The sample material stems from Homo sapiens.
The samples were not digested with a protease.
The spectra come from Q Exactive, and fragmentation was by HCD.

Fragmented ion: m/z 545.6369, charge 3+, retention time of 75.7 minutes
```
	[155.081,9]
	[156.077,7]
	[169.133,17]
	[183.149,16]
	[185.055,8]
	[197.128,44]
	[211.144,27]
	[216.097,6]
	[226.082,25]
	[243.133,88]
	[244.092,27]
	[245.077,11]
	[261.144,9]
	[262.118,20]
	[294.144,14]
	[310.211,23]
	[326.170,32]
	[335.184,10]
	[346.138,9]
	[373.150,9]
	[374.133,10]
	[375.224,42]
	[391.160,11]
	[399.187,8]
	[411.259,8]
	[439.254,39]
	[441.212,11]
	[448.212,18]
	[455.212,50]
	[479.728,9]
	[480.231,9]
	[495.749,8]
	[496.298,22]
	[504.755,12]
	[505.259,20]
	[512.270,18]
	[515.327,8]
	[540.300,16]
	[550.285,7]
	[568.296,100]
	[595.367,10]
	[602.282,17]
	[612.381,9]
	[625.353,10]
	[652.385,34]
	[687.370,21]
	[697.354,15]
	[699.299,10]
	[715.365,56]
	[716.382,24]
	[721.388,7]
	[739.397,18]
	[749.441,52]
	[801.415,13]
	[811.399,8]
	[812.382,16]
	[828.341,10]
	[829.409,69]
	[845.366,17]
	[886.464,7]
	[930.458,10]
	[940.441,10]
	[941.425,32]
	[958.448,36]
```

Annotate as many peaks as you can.
156.077  y1
496.298  y4
595.367  y5
652.385  y6
749.441  y7
375.224  y7^2
399.187  b4
512.270  b5
625.353  b6
739.397  b7
886.464  b8
721.388  b7-H2O

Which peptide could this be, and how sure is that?
- TPAELINFPGVALRH, confident

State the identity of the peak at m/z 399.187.
m/z 399.187 = b4; the first 4 residues (TPAE), charge 1+.

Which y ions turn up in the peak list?
y1, y4, y5, y6 and y7.

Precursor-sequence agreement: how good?
The error is -3.1 ppm relative to the theoretical m/z of 545.6386.